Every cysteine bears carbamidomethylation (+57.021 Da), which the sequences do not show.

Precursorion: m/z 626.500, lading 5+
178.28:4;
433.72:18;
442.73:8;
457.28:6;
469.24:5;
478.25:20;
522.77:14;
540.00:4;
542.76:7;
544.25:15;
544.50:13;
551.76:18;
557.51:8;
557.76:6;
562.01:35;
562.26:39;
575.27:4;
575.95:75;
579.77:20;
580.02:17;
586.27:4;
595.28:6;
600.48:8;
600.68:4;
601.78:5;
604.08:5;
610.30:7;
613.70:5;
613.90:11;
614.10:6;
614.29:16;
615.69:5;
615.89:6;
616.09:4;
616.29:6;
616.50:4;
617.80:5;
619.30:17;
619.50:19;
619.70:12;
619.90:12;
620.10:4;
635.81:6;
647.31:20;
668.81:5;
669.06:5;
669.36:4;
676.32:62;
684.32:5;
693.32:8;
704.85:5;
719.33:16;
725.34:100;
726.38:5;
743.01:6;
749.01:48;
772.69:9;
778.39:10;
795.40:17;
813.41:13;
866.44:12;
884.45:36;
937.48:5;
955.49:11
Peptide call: IPVFPN(deam)GSAAM(ox)SVDPPKEDDHHAGPELQR
Reliability: 75%
Competing matches: PIVFPN(deam)GSAAM(ox)SVDPPKEDDHHAGPELQR (confidence 5%); other (confidence 20%)
The order of two neighbouring residues is in doubt.
Neutral mass: 3127.464 Da
Peak identities for the first candidate: 522.77 (y9++); 575.95 (y15+++); 614.29 (y16+++); 647.31 (y17+++); 676.32 (y18+++); 725.34 (y19+++); 749.01 (y20+++); 772.69 (y21+++); 457.28 (b4); 669.36 (b6); 726.38 (b7); 813.41 (b8); 884.45 (b9); 955.49 (b10); 795.40 (b8-H2O); 866.44 (b9-H2O); 937.48 (b10-H2O); 613.70 (p-CH4SO^5); 613.90 (p-CH4SO^5 iso1); 614.10 (p-CH4SO^5 iso2)

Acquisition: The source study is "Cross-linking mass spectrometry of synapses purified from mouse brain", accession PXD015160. Source organism: Mus musculus. Experimental condition: material: hippocampal synaptosomes; treatment: DSSO cross-linking. Cleavage enzyme: trypsin. Instrument = LTQ Orbitrap; fragmentation = CID.